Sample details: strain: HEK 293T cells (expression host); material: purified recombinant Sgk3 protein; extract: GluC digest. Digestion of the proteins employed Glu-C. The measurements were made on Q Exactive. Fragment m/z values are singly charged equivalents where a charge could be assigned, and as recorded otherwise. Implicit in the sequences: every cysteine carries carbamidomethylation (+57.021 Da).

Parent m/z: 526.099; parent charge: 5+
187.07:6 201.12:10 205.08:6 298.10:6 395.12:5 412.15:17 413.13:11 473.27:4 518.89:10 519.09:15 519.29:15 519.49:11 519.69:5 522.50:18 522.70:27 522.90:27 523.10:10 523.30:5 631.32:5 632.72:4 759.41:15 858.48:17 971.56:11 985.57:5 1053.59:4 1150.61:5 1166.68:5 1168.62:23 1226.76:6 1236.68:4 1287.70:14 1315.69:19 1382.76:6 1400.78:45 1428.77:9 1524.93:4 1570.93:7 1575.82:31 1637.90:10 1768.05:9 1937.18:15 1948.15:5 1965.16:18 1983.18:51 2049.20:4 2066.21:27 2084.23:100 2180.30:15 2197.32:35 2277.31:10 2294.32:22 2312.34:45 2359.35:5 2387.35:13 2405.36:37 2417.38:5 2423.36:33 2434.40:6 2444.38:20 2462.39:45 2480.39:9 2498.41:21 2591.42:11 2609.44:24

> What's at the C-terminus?
That is glutamate (E).

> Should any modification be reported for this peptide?
Modifications to report: none.

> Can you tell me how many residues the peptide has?
Residues: 24.

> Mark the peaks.
187.07,y2-H2O
205.08,y2
298.10,b3-NH3
412.15,b4-H2O
413.13,b4-NH3
522.50,precursor-H2O 5+
522.70,precursor-NH3 5+
522.90,precursor-NH3 5+ iso1
523.10,precursor-NH3 5+ iso2
523.30,precursor-NH3 5+ iso3
631.32,y6
632.72,y17 3+
759.41,y7
858.48,y8
971.56,y9
1524.93,y14
1637.90,b15-H2O
1768.05,y16
1965.16,y18-H2O
1983.18,y18
2066.21,y19-H2O
2084.23,y19
2180.30,y20-NH3
2197.32,y20
2294.32,y21-H2O
2312.34,y21
2405.36,b22-NH3
2423.36,y22-H2O
2462.39,b23-NH3
2480.39,y23-H2O
2498.41,y23

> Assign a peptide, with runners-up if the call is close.
- QGEDITSKKDRGVLKIVKRVGNGE | 99%

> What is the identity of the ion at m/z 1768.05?
That's y16 at m/z 1768.05, in other words the last 16 residues (KDRGVLKIVKRVGNGE), charge 1+.

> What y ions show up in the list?
y2, y6, y7, y8, y9, y14, y16, y17, y18, y19, y20, y21 and y23.

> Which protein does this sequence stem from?
Peptidyl-prolyl cis-trans isomerase FKBP5 (FKBP5, Q13451), residues 21 to 44.